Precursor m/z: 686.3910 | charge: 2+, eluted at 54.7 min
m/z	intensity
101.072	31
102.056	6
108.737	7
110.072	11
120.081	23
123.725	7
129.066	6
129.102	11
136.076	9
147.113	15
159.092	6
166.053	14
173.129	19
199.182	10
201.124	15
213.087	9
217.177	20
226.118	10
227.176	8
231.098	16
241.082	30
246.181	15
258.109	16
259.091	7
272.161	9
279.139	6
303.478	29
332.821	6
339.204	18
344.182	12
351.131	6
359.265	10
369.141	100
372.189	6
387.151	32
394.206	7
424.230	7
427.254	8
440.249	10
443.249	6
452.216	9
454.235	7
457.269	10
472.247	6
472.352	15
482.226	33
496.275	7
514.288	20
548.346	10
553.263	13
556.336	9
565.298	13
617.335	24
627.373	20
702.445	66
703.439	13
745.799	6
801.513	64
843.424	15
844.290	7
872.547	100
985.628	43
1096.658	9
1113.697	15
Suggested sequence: EEQLAVTELIVK
Conf.: 0.99
Mods: none; Chemical formula: C61H106N14O21; Theoretical neutral mass: 1370.7657 Da; Error: +1.3 ppm; Intensity explained: 66%; Bonds covered: 9 of 11; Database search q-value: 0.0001; Measured neutral mass: 1370.767 Da; Residues the ladder does not order: T7-E8
Explained peaks:
imm(Q) 101.07
a1 102.06
y1-H2O 129.10
y1 147.11
int(VT-CO) 173.13
int(LI-CO) 199.18
int(VT) 201.12
int(LI) 227.18
a2 231.10
b2-H2O 241.08
y2 246.18
int(EQ) 258.11
b2 259.09
int(AVT) 272.16
int(TEL) 344.18
y3 359.27
b3-H2O 369.14
b3 387.15
int(VTEL) 443.25
int(TELI) 457.27
y4 472.35
b4-H2O 482.23
y10-H2O^2 548.35
b5-H2O 553.26
y6 702.45
y7 801.51
y8 872.55
y9 985.63
y10-NH3 1096.66
y10 1113.70

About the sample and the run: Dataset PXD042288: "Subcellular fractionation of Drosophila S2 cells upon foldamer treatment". The sample was obtained from Drosophila melanogaster. The sample: material: cultured cells; medium: Schneider's Drosophila medium; time: 48 h. Cleavage enzyme: trypsin. How were the spectra acquired? On Q Exactive HF, using HCD.